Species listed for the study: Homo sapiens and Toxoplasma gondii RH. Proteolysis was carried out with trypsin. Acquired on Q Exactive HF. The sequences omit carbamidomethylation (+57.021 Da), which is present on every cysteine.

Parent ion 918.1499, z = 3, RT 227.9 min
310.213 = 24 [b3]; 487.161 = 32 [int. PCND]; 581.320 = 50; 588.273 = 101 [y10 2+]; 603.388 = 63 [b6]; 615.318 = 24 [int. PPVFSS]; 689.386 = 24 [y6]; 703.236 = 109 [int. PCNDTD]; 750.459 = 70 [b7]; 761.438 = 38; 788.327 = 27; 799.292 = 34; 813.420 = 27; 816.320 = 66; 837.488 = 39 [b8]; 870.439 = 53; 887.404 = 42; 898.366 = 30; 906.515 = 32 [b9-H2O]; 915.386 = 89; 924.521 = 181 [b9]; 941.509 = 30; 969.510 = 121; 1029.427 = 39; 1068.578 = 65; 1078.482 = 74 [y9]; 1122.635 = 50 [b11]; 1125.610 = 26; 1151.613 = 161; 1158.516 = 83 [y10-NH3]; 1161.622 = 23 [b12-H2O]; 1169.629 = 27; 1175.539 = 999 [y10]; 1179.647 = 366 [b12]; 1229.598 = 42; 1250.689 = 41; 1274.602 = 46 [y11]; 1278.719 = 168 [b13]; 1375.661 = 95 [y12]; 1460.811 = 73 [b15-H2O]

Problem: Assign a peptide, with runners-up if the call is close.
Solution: PVLPPVFSSPTGVVTVPCNDTDLVNK (0.99)

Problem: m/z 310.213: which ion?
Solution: That's b3 at m/z 310.213, in other words the first 3 residues (PVL), charge 1+.

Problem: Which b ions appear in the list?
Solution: b3, b6, b7, b8, b9, b11, b12 and b13.